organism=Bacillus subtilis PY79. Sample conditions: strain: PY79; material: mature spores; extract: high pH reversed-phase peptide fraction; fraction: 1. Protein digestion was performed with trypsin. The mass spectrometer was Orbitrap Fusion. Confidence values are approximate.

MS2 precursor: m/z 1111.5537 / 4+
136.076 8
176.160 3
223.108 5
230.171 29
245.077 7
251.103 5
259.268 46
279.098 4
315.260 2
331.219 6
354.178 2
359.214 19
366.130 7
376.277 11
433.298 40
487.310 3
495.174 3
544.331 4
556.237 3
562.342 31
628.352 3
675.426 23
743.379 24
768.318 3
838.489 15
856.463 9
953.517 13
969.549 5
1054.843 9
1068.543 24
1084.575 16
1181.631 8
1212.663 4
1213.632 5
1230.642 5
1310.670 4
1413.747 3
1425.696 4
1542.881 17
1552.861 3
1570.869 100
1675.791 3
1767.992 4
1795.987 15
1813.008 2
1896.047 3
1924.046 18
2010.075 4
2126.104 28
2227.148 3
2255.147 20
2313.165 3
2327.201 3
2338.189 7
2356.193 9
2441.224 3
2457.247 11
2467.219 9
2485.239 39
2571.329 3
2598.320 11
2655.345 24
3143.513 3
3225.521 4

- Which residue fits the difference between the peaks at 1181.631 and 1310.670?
  Here the gap is 129.039, a match for glutamate (E) with its residue mass of 129.043.

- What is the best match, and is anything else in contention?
  [+229.1629]-EPTADLLDEK[+229.1629]PQQSDETELGISYDEIDDYLEGK[+229.1629]
P(correct): 99%

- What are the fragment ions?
    136.08 imm. Y
  223.11 internal SY-CO
  230.17 cleaved tag
  245.08 internal DE
  251.10 internal SY
  279.10 internal YD
  331.22 a(1)
  354.18 internal PQQ
  359.21 b(1)
  366.13 internal SYD
  376.28 y(1)
  433.30 y(2)
  487.31 internal EK[+229.1629]
  495.17 internal SYDE
  544.33 y(3)-H2O
  556.24 internal PQQSD
  562.34 y(3)
  628.35 b(4)
  675.43 y(4)
  743.38 b(5)
  838.49 y(5)
  856.46 b(6)
  953.52 y(6)
  969.55 b(7)
  1068.54 y(7)
  1084.58 b(8)
  1181.63 y(8)
  1310.67 y(9)
  1425.70 y(10)
  1542.88 a(10)
  1552.86 b(10)-H2O
  1570.87 b(10)
  1675.79 y(12)
  1767.99 a(12)
  1795.99 b(12)
  1896.05 a(13)
  1924.05 b(13)
  2126.10 b(15)
  2227.15 a(16)
  2255.15 b(16)
  2338.19 b(17)-H2O
  2356.19 b(17)
  2457.25 a(18)
  2467.22 b(18)-H2O
  2485.24 b(18)
  2598.32 b(19)
  2655.35 b(20)

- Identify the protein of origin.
  NH(3)-dependent NAD(+) synthetase (nadE, P08164), residues 207 to 239.

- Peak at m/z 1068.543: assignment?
  m/z 1068.543 represents y(7), namely the last 7 residues (DDYLEGK), charge 1+.